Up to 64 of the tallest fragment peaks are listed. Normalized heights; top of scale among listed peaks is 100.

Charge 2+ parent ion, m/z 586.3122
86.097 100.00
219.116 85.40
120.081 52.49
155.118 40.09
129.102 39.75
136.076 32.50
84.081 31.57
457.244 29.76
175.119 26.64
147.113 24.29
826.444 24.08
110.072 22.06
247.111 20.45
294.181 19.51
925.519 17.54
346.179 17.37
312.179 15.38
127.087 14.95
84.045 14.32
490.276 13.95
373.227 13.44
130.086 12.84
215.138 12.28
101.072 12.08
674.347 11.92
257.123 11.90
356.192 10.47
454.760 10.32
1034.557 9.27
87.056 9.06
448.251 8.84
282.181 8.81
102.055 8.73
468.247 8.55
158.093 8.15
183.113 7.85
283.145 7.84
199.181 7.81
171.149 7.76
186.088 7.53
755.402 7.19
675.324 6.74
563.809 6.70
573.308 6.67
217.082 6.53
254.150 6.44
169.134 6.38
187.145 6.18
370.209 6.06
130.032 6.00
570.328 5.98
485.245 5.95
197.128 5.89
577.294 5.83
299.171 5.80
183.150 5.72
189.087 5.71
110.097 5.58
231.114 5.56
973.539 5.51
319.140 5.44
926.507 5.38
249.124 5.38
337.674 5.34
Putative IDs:
1. M(ox)VVANAIYFK, probability 99%
Molecular formula: C55H86N12O14S | Residues the ladder does not order: M1-V2, N5-A6
Peaks accounted for: 84.081 = imm. K-NH3; 86.097 = imm. L/I; 87.056 = imm. N; 120.081 = imm. F; 129.102 = y1-H2O; 130.086 = y1-NH3; 136.076 = imm. Y; 147.113 = y1; 158.093 = AN-CO internal; 183.113 = b2-CH4SO; 186.088 = AN internal; 219.116 = a2; 247.111 = b2; 257.123 = ANA internal; 282.181 = b3-CH4SO; 294.181 = y2; 299.171 = NAI internal; 346.179 = b3; 356.192 = VANA internal; 370.209 = ANAI internal; 457.244 = y3; 570.328 = y4; 755.402 = y6; 826.444 = y7; 925.519 = y8

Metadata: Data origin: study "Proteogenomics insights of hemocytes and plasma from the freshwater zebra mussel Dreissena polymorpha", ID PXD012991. Taxon: Dreissena polymorpha. Digested with trypsin. MS instrument: Q Exactive.